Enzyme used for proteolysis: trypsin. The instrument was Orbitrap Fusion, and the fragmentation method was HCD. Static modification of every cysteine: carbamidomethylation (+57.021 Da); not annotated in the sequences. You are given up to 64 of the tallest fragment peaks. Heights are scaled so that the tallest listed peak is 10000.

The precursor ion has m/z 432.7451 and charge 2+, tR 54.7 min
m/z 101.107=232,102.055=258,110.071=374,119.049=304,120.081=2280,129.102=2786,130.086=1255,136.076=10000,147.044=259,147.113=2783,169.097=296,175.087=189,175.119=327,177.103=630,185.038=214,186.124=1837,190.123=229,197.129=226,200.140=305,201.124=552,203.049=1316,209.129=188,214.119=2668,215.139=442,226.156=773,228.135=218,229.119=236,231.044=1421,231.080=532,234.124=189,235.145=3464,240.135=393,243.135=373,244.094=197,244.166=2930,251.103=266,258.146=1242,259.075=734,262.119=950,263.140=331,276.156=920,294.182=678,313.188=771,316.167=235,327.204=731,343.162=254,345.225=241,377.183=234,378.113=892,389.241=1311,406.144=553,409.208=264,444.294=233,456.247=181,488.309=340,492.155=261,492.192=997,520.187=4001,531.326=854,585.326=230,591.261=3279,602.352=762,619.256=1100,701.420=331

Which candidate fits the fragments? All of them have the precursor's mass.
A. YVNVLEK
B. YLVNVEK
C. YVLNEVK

Answer: A

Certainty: 99%
Peak annotations: 101.11 = imm K, 102.06 = imm E, 129.10 = y1-H2O, 130.09 = y1-NH3, 136.08 = imm Y, 147.11 = y1, 235.15 = a2, 258.15 = y2-H2O, 263.14 = b2, 276.16 = y2, 313.19 = VNV internal, 327.20 = NVL internal, 377.18 = b3, 389.24 = y3, 456.25 = NVLE internal, 488.31 = y4, 585.33 = y5-NH3, 602.35 = y5, 701.42 = y6